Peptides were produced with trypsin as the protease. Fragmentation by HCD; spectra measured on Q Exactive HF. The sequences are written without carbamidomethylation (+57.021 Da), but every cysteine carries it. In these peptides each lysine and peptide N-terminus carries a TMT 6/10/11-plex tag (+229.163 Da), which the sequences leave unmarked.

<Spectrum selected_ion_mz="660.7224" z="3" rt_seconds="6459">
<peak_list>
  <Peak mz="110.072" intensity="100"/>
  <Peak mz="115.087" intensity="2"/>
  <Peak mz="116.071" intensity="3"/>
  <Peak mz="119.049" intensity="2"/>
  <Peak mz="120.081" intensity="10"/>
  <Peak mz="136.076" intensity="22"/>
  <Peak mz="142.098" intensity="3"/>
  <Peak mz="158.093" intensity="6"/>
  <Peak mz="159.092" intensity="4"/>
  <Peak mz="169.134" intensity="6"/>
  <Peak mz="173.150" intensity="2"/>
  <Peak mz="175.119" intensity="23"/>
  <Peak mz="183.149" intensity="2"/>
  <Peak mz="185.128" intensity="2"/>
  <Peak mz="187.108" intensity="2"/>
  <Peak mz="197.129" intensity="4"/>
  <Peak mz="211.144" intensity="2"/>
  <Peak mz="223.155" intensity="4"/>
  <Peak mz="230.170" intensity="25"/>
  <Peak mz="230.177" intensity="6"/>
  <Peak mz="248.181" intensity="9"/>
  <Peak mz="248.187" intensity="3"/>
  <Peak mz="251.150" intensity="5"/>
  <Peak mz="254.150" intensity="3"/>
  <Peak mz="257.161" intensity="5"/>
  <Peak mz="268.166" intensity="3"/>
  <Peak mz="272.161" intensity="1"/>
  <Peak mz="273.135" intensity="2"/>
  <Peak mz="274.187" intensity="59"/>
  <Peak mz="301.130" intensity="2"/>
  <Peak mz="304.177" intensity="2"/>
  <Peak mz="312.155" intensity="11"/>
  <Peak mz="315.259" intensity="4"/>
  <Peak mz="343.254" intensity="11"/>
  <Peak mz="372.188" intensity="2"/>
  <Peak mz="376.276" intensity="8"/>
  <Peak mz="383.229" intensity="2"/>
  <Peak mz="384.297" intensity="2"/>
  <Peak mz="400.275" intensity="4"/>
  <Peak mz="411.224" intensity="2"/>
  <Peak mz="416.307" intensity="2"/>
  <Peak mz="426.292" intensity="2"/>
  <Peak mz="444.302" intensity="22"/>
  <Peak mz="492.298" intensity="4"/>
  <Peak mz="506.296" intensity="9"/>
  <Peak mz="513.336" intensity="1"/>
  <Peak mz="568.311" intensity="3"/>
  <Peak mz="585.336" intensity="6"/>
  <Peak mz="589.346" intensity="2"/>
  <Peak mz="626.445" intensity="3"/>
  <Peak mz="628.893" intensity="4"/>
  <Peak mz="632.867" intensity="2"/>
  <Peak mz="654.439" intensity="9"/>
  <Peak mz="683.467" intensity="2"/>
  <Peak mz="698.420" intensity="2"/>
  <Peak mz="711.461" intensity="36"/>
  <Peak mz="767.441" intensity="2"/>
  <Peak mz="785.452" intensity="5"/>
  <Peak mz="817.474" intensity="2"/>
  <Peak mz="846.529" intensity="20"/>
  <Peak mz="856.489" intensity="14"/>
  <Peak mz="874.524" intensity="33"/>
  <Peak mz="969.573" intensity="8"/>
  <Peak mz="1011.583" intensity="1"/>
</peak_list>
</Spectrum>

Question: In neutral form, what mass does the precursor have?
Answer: Result 1979.145 Da; calc: (m/z − 1.00728) × 3.

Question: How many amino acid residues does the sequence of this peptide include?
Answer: The peptide is 16 residues long.

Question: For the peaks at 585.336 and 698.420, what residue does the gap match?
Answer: Spacing 113.084 -> leucine or isoleucine (L/I), residue mass 113.084.

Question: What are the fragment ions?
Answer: 175.119 = y1 +R, 274.187 = y2 +V, 585.336 = y5 +PVD, 698.420 = y6 +L, 785.452 = y7 +S, 856.489 = y8 +A, 969.573 = y9 +L, 343.254 = b1 +L, 444.302 = b2 +T, 654.439 = b4 +PL, 711.461 = b5 +G, 874.524 = b6 +Y, 1011.583 = b7 +H, 506.296 = b7^2, 158.093 = y1-NH3, 257.161 = y2-NH3, 372.188 = y3-NH3, 568.311 = y5-NH3, 767.441 = y7-H2O, 426.292 = b2-H2O, 589.346 = b9-H2O^2, 632.867 = b10-H2O^2, 315.259 = a1, 416.307 = a2, 626.445 = a4, 683.467 = a5, 846.529 = a6, 169.134 = int PV-CO, 183.149 = int PL-CO, 185.128 = int LA, 197.129 = int PV, 211.144 = int PL, 223.155 = int HL-CO, 251.150 = int HL, 254.150 = int LAS-H2O, 268.166 = int PLG, 272.161 = int LAS, 273.135 = int YH-CO, 301.130 = int YH, 312.155 = int PVD, 411.224 = int PVDV, 110.072 = imm(H), 136.076 = imm(Y), 230.170 = intact tag

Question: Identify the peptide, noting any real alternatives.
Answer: LTPLGYHLASLPVDVR (0.99)

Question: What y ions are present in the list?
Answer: y1, y2, y5, y6, y7, y8 and y9.

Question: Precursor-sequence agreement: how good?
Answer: The calculated m/z equals 660.7208; accordingly, the error equals +2.4 ppm.